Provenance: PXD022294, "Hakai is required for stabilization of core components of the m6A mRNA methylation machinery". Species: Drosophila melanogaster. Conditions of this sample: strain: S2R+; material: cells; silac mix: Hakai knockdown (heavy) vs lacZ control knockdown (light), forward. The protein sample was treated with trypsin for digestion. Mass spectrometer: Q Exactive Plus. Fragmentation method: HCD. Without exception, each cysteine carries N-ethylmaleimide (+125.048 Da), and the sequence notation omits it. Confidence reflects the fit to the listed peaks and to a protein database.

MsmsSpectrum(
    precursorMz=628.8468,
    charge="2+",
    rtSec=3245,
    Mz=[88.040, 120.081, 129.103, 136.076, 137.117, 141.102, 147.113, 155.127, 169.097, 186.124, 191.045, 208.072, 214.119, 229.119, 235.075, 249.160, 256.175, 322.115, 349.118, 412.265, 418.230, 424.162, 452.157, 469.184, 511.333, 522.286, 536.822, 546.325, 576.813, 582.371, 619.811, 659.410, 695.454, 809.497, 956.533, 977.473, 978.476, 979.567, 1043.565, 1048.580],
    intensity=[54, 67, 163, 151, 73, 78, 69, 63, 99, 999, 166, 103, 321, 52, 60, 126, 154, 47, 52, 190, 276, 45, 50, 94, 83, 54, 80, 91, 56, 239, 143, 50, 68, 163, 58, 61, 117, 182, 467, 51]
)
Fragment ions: y_1 = 155.127; y_2 = 256.175; y_4 = 412.265; y_5 = 511.333; y_6 = 582.371; y_7 = 695.454; y_8 = 809.497; y_9 = 956.533; y_10 = 1043.565; y_10++ = 522.286; b_2 = 214.119; y_1-H2O = 137.117; y_10-CH4SO = 979.567; a_2 = 186.124; int. SM(ox) = 235.075; int. SM(ox)N = 349.118
Sequence: NVSM(ox)NIAVGVTK(+8)
Certainty: very likely
Mods: oxidation on M4 and a heavy SILAC label on K12
Elemental formula: C46[13C]6H93N13[15N]2O18S
Calculated mass: 1255.6686 Da
Backbone bonds with an ion: 9 of 11
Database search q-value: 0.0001
Protein match: Malic enzyme (Men-b, E1JIZ4)
Observed mass: 1255.679 Da
Order not fixed by the main ion series: N1-V2, G9-V10